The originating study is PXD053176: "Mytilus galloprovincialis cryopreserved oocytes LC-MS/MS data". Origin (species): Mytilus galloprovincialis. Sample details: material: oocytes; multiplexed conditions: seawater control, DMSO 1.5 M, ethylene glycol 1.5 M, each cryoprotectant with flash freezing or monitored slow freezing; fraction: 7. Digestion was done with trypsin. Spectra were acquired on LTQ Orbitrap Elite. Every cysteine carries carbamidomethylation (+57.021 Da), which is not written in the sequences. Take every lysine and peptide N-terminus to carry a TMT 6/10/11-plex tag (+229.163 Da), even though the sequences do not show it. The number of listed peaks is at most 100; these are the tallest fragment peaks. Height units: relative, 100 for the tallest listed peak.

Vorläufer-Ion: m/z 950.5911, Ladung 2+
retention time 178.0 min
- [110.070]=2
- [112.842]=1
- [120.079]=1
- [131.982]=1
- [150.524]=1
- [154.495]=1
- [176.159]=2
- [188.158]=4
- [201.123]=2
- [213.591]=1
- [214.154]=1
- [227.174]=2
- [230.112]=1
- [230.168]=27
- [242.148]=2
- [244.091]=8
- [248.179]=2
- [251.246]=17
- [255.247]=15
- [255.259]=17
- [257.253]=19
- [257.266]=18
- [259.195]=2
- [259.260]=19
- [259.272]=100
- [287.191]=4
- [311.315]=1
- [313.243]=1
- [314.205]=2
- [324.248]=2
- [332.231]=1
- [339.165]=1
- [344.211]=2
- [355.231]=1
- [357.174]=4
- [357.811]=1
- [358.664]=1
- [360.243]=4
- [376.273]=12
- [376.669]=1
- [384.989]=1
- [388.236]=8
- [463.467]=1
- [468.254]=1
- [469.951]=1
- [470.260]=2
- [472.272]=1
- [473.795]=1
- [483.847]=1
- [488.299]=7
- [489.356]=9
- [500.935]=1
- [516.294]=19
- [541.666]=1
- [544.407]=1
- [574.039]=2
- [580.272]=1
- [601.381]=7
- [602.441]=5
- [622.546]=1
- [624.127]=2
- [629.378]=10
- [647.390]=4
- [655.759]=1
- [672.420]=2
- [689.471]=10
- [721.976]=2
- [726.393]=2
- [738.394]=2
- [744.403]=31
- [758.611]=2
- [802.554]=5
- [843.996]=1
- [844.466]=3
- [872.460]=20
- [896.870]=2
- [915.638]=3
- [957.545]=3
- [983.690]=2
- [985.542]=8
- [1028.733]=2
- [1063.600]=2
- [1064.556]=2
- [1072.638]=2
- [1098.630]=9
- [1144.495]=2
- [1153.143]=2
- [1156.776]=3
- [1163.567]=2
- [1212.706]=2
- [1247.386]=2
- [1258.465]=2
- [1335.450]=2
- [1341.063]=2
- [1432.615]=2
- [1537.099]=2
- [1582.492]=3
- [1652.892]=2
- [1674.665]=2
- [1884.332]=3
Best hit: GTQLN[+0.9840]QILISILK, 99%
Molecular formula: C81[13C]8H156N18[15N]2O24; Matched intensity: 41%; Bonds covered: 12 of 12; Source protein: Uncharacterized protein (MGAL_10B083541, A0A8B6H0J3); Residues: 501-513; Taxon: Mytilus galloprovincialis
Peak annotations: [(744.40, "b5"), (230.17, "cleaved tag"), (872.46, "b6"), (516.29, "b3"), (376.27, "y1"), (629.38, "b4"), (689.47, "y4"), (1098.63, "b8"), (489.36, "y2"), (985.54, "b7"), (388.24, "b2"), (488.30, "a3"), (601.38, "a4"), (802.55, "y5"), (602.44, "y3"), (360.24, "a2"), (357.17, "int(QLN[+0.9840])"), (287.19, "b1"), (1156.78, "y8"), (957.55, "a7"), (844.47, "a6"), (915.64, "y6"), (259.20, "a1"), (314.21, "int(LIS)"), (470.26, "int(LN[+0.9840]QI)"), (726.39, "b5-H2O"), (355.23, "int(QIL)")]